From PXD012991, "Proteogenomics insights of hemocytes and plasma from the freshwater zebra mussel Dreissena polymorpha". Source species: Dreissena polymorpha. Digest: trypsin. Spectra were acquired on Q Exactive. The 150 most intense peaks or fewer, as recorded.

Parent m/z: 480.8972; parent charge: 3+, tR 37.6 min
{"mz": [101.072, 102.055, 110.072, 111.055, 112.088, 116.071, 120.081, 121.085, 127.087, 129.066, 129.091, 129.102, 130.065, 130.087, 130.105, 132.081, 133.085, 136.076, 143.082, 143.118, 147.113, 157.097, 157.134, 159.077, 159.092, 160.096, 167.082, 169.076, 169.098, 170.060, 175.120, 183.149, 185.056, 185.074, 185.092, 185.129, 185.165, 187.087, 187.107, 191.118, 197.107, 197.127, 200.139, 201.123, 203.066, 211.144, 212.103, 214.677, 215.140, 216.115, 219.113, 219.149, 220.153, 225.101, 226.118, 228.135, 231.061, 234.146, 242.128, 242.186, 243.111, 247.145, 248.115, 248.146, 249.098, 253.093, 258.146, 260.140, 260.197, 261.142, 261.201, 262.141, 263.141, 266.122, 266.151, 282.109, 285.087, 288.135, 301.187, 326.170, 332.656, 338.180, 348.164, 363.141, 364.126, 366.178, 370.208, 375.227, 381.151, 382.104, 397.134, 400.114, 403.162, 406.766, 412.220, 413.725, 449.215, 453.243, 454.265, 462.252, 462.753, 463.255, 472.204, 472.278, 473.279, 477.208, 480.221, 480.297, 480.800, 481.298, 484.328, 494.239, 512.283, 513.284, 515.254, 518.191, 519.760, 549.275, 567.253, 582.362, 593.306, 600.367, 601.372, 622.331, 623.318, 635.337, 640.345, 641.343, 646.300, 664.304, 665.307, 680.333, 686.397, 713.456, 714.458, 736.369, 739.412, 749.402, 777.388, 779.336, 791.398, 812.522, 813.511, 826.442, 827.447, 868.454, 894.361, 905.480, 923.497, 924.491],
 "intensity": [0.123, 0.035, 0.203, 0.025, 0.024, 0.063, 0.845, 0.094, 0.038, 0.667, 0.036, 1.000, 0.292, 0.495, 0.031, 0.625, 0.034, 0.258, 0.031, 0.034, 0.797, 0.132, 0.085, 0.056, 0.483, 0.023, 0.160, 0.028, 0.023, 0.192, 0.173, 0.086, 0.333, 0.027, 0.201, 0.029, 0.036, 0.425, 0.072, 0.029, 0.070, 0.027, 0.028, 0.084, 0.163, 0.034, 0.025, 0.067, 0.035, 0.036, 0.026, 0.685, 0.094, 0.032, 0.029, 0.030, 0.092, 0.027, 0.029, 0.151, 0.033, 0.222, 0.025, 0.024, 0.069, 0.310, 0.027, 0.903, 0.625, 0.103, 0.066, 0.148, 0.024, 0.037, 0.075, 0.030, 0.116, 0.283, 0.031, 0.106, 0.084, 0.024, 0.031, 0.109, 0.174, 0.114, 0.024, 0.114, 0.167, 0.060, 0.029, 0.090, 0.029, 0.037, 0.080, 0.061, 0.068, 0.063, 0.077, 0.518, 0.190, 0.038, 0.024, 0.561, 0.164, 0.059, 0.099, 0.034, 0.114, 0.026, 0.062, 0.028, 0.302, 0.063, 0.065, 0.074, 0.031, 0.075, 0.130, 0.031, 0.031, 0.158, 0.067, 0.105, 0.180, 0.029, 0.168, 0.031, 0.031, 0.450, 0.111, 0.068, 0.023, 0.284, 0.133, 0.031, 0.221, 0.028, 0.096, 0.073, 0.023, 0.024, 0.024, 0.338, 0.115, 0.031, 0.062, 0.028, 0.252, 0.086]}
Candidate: TWDDPSVQHDIK
How sure: 99%
Modifications: none; Calculated mass: 1439.6681 Da; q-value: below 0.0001; Precursor neutral mass: 1439.670 Da
Interpreted peaks:
101.072 → immonium Q
110.072 → immonium H
129.102 → y1-H2O
130.087 → y1-NH3
130.105 → y1-H2O isotope
147.113 → y1
159.092 → immonium W
160.096 → immonium W isotope
242.186 → y2-H2O
260.140 → a2
260.197 → y2
261.142 → a2 isotope
261.201 → y2 isotope
288.135 → b2
366.178 → int(HDI)
370.208 → y6²⁺
375.227 → y3
381.151 → int(QHD)
403.162 → b3
412.220 → int(PSVQ)
413.725 → y7²⁺
453.243 → y8-H2O²⁺
462.252 → y8²⁺
462.753 → y8²⁺ isotope
463.255 → y8²⁺ 2nd isotope
480.221 → int(VQHD)
494.239 → int(QHDI)
512.283 → y4
513.284 → y4 isotope
518.191 → b4
519.760 → y9²⁺
549.275 → int(PSVQH)
622.331 → y5-H2O
623.318 → y5-NH3
640.345 → y5
641.343 → y5 isotope
664.304 → int(PSVQHD)
665.307 → int(PSVQHD) isotope
739.412 → y6
826.442 → y7
827.447 → y7 isotope
905.480 → y8-H2O
923.497 → y8